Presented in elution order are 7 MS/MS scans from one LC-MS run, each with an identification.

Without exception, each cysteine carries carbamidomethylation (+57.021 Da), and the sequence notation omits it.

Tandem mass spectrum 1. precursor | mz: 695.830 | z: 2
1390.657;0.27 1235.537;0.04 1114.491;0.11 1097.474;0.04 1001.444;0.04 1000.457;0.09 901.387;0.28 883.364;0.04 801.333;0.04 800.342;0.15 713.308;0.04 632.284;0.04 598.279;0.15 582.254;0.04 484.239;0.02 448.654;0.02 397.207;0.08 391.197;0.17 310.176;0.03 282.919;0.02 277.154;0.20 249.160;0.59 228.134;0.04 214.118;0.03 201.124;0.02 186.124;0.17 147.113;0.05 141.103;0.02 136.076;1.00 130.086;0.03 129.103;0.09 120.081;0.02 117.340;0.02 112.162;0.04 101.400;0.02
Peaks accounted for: 147.11 is y1 +K, 310.18 is y2 +Y, 397.21 is y3 +S, 484.24 is y4 +S, 598.28 is y6 +GG, 713.31 is y7 +D, 800.34 is y8 +S, 901.39 is y9 +T, 1000.46 is y10 +V, 1114.49 is y11 +N, 277.15 is b2 +YL, 391.20 is b3 +N, 129.10 is y1-H2O, 130.09 is y1-NH3, 1097.47 is y11-NH3, 249.16 is a2, 186.12 is internal-NV-CO, 201.12 is internal-VT, 214.12 is internal-NV, 228.13 is internal-LN, 136.08 is imm(Y)
Putative peptide: YLNVTSDGGSSYK
Confidence: 0.99
Lower-ranked matches: none found
Elemental formula: C60H91N15O23
Backbone bonds with an ion: 10 of 12
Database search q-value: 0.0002

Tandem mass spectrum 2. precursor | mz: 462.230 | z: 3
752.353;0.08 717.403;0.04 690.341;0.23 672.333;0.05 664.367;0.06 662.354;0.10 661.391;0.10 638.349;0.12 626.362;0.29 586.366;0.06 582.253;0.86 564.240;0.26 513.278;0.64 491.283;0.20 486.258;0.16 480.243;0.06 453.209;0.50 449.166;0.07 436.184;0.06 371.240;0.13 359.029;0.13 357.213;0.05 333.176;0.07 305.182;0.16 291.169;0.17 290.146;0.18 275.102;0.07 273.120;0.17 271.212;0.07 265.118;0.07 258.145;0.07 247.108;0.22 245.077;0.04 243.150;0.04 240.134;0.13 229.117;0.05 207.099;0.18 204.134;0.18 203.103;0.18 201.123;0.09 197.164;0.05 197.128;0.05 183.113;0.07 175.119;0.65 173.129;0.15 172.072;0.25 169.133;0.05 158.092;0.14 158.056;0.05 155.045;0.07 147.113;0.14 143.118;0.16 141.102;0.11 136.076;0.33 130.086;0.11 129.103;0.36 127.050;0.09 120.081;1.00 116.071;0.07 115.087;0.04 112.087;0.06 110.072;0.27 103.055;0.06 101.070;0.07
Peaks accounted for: 175.12 is y1 +R, 290.15 is y2 +D, 453.21 is y3 +Y, 582.25 is y4 +E, 752.35 is y6 +GI, 357.21 is b3 +KLD, 486.26 is b4 +E, 690.34 is b6 +FG, 158.09 is y1-NH3, 273.12 is y2-NH3, 436.18 is y3-NH3, 564.24 is y4-H2O, 672.33 is b6-H2O, 662.35 is a6, 201.12 is internal-LD-CO, 229.12 is internal-LD, 245.08 is internal-DE, 449.17 is internal-DEFG, 112.09 is imm(R-NH3), 120.08 is imm(F), 136.08 is imm(Y)
Putative peptide: KLDEFGIEYDR
Confidence: 0.99
Lower-ranked matches: none found
Elemental formula: C62H93N15O21
Backbone bonds with an ion: 8 of 10
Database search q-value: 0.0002
Likely also present: RAGIDLVTVGVTGK [z=3] - 147.11 is y1, 204.13 is y2, 305.18 is y3, 513.28 is b5, 626.36 is b6, 661.39 is y7

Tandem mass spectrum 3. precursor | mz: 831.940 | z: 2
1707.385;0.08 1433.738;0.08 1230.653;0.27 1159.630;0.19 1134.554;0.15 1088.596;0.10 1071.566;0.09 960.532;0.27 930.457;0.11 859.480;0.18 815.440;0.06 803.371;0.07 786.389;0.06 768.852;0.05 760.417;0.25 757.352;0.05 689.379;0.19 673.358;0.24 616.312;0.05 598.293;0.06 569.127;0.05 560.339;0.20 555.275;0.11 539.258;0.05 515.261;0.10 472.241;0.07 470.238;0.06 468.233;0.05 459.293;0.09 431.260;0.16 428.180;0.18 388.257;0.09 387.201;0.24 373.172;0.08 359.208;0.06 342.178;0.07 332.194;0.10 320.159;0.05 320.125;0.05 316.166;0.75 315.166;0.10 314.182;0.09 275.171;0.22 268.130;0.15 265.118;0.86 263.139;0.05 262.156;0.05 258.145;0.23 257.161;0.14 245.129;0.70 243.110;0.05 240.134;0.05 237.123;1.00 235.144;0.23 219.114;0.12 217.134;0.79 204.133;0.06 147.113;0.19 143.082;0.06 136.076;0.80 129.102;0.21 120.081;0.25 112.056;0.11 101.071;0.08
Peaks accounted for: 147.11 is y1 +K, 275.17 is y2 +Q, 388.26 is y3 +I, 459.29 is y4 +A, 560.34 is y5 +T, 689.38 is y6 +E, 760.42 is y7 +A, 859.48 is y8 +V, 960.53 is y9 +T, 1088.60 is y10 +Q, 1159.63 is y11 +A, 1230.65 is y12 +A, 129.10 is y1-H2O, 257.16 is y2-H2O, 1071.57 is y10-NH3, 268.13 is b3-H2O, 786.39 is b8-H2O, 258.15 is a3, 316.17 is internal-PFA, 373.17 is internal-AETA, 387.20 is internal-PFAA, 515.26 is internal-PFAAQ, 616.31 is internal-PFAAQT, 101.07 is imm(Q), 120.08 is imm(F)
Putative peptide: STPFAAQTVAETAIQK
Confidence: 0.99
Lower-ranked matches: none found
Elemental formula: C73H119N19O25
Backbone bonds with an ion: 12 of 15
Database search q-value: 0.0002
Likely also present: TYYVGFDAAGGGAVQGK [z=2] - 204.13 is y2, 265.12 is b2, 332.19 is y3, 428.18 is b3, 431.26 is y4, 673.36 is y8, 815.44 is y10, 930.46 is y11, 1134.55 is y13

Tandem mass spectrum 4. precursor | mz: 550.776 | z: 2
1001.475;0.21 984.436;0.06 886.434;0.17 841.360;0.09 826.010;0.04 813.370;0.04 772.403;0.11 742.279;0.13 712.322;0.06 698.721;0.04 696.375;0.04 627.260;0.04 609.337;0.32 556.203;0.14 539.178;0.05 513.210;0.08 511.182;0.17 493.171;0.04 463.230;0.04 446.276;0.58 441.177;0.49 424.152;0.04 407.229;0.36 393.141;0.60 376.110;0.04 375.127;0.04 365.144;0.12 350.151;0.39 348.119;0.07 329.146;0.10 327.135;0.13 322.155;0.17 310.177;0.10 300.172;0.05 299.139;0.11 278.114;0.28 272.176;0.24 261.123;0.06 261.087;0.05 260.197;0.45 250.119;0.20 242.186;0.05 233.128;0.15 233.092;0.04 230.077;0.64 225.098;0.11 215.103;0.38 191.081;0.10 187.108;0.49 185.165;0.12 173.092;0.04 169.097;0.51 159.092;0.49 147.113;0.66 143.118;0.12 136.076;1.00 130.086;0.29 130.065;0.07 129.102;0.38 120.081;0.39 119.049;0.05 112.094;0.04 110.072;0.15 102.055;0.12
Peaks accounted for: 147.11 is y1 +K, 260.20 is y2 +L, 446.28 is y3 +W, 609.34 is y4 +Y, 772.40 is y5 +Y, 1001.48 is y7 +DN, 215.10 is b2 +VD, 329.15 is b3 +N, 841.36 is b6 +YYW, 129.10 is y1-H2O, 130.09 is y1-NH3, 242.19 is y2-H2O, 187.11 is a2, 230.08 is internal-DN, 250.12 is internal-NY-CO, 272.18 is internal-WL-CO, 278.11 is internal-NY, 299.14 is internal-YY-CO, 300.17 is internal-WL, 322.16 is internal-YW-CO, 327.14 is internal-YY, 350.15 is internal-YW, 393.14 is internal-DNY, 441.18 is internal-NYY, 513.21 is internal-YYW, 556.20 is internal-DNYY, 627.26 is internal-NYYW, 136.08 is imm(Y), 159.09 is imm(W)
Putative peptide: VDNYYWLK
Confidence: 0.99
Lower-ranked matches: none found
Elemental formula: C54H73N11O14
Backbone bonds with an ion: 7 of 7
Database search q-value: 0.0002

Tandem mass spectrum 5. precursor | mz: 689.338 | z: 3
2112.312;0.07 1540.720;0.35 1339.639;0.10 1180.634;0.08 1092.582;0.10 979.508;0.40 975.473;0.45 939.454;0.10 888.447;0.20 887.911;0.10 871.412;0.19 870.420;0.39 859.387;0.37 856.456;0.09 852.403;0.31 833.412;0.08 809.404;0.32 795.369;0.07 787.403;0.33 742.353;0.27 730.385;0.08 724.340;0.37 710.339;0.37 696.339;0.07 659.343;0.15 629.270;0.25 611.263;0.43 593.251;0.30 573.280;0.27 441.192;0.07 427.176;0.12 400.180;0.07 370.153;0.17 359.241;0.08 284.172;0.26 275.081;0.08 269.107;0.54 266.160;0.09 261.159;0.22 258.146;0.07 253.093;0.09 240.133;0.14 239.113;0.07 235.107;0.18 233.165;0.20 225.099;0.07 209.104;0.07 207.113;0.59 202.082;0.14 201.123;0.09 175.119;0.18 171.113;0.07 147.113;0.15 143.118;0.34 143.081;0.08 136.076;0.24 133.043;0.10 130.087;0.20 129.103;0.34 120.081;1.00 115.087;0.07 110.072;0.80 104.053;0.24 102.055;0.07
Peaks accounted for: 175.12 is y1 +R, 359.24 is y3 +LA, 659.34 is y6 +AND, 730.39 is y7 +A, 787.40 is y8 +G, 888.45 is y9 +T, 975.47 is y10 +S, 143.08 is b2 +AA, 400.18 is b4 +EQ, 871.41 is y9-NH3, 115.09 is a2, 102.06 is imm(E), 104.05 is imm(M), 120.08 is imm(F)
Putative peptide: AAEQVTFNMVSTGAANDLAR
Confidence: 0.90
Lower-ranked matches: none found
Elemental formula: C86H140N26O31S
Backbone bonds with an ion: 9 of 19
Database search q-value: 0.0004
Likely also present: MHTASTIAGISFSNCSLGIVHSMAHK [z=4] - 147.11 is y1, 269.11 is b2, 284.17 is y2, 370.15 is b3, 441.19 is b4, 573.28 is y5, 629.27 is b6, 710.34 is y6, 742.35 is b7, 809.40 is y7, 979.51 is y9

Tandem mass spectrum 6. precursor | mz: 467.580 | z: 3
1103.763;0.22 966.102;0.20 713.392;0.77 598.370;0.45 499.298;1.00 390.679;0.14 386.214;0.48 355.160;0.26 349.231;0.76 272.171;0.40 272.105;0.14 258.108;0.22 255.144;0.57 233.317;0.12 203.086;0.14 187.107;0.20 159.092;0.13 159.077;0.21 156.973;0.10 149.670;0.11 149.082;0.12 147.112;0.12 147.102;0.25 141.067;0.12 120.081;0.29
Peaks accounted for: 272.17 is y2 +PR, 386.21 is y3 +N, 499.30 is y4 +L, 598.37 is y5 +V, 713.39 is y6 +D, 258.11 is b3 +ADA, 255.14 is y2-NH3, 159.08 is a2, 187.11 is internal-SV, 203.09 is internal-AM
Putative peptide: ADAMSVLDVLNPR
Confidence: 0.99
Lower-ranked matches: none found
Elemental formula: C59H101N17O20S
Backbone bonds with an ion: 6 of 12
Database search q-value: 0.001

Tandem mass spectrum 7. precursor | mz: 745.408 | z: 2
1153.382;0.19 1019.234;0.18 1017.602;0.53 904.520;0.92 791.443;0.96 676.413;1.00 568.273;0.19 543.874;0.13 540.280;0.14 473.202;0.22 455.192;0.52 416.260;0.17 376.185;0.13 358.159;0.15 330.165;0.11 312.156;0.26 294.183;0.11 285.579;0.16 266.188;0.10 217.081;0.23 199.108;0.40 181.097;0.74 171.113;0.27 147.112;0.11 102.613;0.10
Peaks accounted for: 416.26 is y4, 676.41 is y6 +FL, 791.44 is y7 +D, 904.52 is y8 +I, 1017.60 is y9 +L, 473.20 is b4, 455.19 is b4-H2O, 568.27 is b5-H2O, 171.11 is internal-AV, 181.10 is internal-PT-H2O, 199.11 is internal-PT, 376.19 is internal-IDF
Putative peptide: [Gln->pyro-Glu]-QYPTLIDFLAVAR
Confidence: 0.90
Lower-ranked matches: none found
Elemental formula: C71H108N16O19
Backbone bonds with an ion: 5 of 12
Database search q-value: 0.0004

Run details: The sample: organism: Treponema pedis; material: cell pellet. Digestion of the proteins employed trypsin. Which instrument? Q Exactive.